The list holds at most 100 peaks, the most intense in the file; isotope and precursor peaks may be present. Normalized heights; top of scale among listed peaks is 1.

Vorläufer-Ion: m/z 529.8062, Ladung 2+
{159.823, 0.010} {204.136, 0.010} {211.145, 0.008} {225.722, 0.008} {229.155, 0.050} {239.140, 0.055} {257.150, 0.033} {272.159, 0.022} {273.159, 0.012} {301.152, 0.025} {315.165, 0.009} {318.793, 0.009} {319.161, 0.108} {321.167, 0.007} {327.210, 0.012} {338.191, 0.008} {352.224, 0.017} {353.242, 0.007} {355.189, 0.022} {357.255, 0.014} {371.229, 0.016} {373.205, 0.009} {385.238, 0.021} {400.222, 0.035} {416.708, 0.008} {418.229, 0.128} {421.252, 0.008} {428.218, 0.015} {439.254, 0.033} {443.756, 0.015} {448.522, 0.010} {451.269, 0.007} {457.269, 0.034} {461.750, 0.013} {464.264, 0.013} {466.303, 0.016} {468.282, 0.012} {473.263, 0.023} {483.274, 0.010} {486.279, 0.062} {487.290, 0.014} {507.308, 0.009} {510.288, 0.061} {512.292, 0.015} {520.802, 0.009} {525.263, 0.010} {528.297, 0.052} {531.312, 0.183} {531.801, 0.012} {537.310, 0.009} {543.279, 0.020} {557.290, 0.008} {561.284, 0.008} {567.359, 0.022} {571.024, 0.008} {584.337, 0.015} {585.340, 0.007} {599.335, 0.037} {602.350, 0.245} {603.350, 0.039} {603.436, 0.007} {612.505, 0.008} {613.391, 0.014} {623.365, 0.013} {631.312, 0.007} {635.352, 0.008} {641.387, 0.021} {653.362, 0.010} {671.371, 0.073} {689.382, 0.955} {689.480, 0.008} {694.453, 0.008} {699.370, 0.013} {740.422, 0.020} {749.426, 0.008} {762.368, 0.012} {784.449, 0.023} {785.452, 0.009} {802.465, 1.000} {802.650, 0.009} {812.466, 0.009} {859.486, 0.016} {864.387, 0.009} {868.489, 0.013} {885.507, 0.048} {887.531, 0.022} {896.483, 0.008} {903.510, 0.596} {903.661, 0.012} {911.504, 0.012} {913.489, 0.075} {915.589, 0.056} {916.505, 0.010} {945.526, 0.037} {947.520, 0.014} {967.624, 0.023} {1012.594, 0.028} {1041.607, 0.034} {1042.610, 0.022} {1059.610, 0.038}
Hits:
1. [+42.0106]-LTLSALVDGK (prob. 85%)
Modifications: acetylation on the N-terminus; Molecular formula: C47H83N11O16; Bond coverage: 7 of 9; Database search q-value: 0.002; Protein: Non-selective voltage-gated ion channel VDAC2 (VDAC2, P45880); Location: 268-277; Order taken from the database: A5-L6, G9-K10
Fragment ions:
802.47,y8
689.38,y7
903.51,y9
602.35,y6
418.23,y4
319.16,y3
671.37,y7-H2O
510.29,b5-H2O
239.14,b2-H2O
229.16,a2
885.51,y9-H2O
603.35,y6 iso1
400.22,y4-H2O
457.27,b4
439.25,b4-H2O
257.15,b2
301.15,y3-H2O
784.45,y8-H2O
272.16,internal LSA
641.39,b6
352.22,b3-H2O
371.23,internal SALV
584.34,y6-H2O
613.39,a6
204.14,y2
373.21,internal TLSA
785.45,y8-H2O iso1
520.80,parent-H2O²⁺
585.34,y6-H2O iso1

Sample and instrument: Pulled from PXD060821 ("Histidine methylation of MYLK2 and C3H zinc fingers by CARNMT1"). Species in the dataset: Caenorhabditis elegans and Homo sapiens. Experimental condition: strain: Flp-In T-REx 293 (HEK293-derived). Protease: trypsin. Instrument for these spectra: timsTOF Pro.